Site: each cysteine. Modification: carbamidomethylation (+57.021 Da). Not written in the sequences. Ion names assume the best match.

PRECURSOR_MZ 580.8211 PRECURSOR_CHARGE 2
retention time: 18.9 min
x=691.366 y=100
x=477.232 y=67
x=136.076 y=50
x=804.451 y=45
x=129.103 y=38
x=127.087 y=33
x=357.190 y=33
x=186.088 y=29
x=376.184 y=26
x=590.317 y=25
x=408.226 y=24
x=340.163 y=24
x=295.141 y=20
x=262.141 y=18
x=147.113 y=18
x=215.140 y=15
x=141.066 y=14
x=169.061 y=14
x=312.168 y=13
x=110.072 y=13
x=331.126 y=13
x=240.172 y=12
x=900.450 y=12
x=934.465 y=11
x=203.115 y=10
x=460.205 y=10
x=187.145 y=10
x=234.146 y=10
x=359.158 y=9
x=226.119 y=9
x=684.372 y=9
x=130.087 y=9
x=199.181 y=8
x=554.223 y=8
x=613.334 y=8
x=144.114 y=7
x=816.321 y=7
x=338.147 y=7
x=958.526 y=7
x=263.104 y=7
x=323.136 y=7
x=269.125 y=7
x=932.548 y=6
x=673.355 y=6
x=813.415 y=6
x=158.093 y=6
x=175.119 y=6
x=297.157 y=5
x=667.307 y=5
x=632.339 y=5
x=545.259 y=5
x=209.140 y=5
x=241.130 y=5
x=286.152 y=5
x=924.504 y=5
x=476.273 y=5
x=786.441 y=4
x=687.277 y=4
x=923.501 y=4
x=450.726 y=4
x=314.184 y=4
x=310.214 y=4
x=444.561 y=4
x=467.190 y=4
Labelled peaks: 129.103 y1-H2O, 130.087 y1-NH3, 147.113 y1, 187.145 internal-IT-CO, 215.140 internal-IT, 262.141 y2, 331.126 internal-TND, 340.163 b3-NH3, 357.190 b3, 359.158 y3-NH3, 376.184 y3, 460.205 y4-NH3, 477.232 y4, 590.317 y5, 673.355 y6-H2O, 691.366 y6, 786.441 y7-H2O, 804.451 y7, 932.548 y8
Putative IDs:
1. (carb)-ANKITITNDK: high, 90%
2. ANK(carb)ITITNDK: very low, 5%
Formula: C48H85N15O18 | Calculated mass: 1159.6197 Da | Share of listed intensity explained: 51% | Cleavages seen: 8 of 9 | Neutral mass: 1159.628 Da | Order taken from the database: A1-N2

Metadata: Source organism: Homo sapiens. The sample: clinical group: histologically normal; time: adult; material: adrenal gland; extract: SDS-PAGE gel protein fractionation; method: gel fractionation, LTQ Orbitrap Velos; fraction: 17. Digestion protease: trypsin. The method of fragmentation was HCD.